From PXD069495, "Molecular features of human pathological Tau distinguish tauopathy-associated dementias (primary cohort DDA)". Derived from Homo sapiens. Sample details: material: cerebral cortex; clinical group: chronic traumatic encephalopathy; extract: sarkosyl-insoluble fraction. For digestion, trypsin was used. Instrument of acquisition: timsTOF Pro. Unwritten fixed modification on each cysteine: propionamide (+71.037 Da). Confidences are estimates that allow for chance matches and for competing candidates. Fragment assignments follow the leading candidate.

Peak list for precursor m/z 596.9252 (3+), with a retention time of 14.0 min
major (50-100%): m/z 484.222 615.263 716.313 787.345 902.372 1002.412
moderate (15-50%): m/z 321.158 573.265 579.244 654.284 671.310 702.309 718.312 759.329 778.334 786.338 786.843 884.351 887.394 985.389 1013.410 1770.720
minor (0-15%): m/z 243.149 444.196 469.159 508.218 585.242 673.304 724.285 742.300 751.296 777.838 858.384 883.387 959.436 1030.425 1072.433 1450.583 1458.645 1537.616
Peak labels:
321.158	y2
484.222	y3
615.263	y4
716.313	y5
787.345	y6
902.372	y7
1030.425	y8
1458.645	y12
786.843	y13 2+
573.265	b5
702.309	b6
759.329	b7
887.394	b8
444.196	b8 2+
1002.412	b9
884.351	y7-H2O
1013.410	y8-NH3
777.838	y13-H2O 2+
778.334	y13-NH3 2+
742.300	b7-NH3
985.389	b9-NH3
579.244	b11-NH3 2+
1450.583	b13-H2O
469.159	int MYC
Sequence: SENKNEGQDATMYCK
Probability: 99%
Mods: only the fixed ones; Matched intensity: 81%; Bonds covered: 11 of 14; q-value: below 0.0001; Protein: Neuroplastin (NPTN, Q9Y639); Residues: 246-260; Species: Homo sapiens